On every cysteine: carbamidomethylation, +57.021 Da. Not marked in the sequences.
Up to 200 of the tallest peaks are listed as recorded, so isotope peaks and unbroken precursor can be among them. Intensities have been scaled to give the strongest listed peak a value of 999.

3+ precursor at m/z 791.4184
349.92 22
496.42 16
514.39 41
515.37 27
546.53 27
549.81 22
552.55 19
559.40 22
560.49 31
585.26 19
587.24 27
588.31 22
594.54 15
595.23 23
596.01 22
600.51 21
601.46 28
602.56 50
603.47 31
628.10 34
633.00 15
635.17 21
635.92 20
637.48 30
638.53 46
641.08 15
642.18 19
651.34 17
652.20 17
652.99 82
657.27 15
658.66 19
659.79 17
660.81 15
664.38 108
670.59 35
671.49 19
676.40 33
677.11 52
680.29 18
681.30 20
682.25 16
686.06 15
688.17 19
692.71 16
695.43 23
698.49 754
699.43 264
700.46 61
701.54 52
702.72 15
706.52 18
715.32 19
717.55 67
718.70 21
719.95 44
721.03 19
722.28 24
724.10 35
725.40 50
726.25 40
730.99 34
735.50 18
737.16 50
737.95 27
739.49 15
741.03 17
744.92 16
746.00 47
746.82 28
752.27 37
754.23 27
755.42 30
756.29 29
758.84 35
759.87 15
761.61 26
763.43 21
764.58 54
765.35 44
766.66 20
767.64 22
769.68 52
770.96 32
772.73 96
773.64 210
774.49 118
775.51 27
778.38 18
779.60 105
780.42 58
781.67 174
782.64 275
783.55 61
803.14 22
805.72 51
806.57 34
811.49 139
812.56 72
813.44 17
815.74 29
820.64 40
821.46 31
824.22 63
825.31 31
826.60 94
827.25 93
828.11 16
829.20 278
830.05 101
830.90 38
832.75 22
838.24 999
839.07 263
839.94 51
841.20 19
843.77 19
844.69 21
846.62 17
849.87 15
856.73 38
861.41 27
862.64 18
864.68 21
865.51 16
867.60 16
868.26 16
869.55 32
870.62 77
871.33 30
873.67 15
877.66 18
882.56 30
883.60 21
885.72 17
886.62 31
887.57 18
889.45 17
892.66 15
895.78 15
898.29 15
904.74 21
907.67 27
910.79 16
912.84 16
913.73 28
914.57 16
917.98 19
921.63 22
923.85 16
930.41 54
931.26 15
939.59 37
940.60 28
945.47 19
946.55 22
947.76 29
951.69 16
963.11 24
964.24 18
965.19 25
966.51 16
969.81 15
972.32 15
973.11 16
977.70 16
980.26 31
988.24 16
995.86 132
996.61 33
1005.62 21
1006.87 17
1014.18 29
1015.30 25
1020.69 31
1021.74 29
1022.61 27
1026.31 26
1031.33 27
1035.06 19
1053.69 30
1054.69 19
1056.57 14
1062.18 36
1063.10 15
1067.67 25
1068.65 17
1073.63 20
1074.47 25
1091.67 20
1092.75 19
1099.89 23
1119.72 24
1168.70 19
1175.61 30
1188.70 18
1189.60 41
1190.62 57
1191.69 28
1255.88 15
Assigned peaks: 514.39 [y4]; 698.49 [y6]; 699.43 [y6 isotope]; 781.67 [b15^2]; 811.49 [y7]; 812.56 [y7 isotope]; 829.20 [b16-18^2]; 838.24 [b16^2]; 882.56 [y8]; 883.60 [y8 isotope]; 939.59 [y9]; 940.60 [y9 isotope]; 1053.69 [y10]; 1054.69 [y10 isotope]
Candidate: ESWRPPAPAVLDNGALPSPLER (prob. 99%)
Modifications: none | Formula: C106H166N30O32 | Precursor mass error: +2.1 ppm | Matched intensity: 32% | Bonds covered: 6 of 21 | Source protein: Protein arginine N-methyltransferase (CHLRE_03g176550v5, A0A2K3DXG2) | Measured neutral mass: 2371.233 Da

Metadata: Biological source: Chlamydomonas reinhardtii. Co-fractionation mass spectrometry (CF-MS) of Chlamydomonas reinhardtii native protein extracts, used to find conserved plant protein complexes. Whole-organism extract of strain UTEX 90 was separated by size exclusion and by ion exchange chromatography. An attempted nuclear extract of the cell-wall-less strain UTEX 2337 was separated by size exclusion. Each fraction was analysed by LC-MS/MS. Recorded for this sample: run type: fraction series; strain: UTEX 2337 (cell wall-less); material: whole cells; extract: nuclear extract (CelLytic PN kit); method: size exclusion fractionation (BioSep-SEC-s4000), Orbitrap Fusion; fraction: 27. The digest was prepared with trypsin. Fragment masses are of low resolution, good to about 0.5 m/z.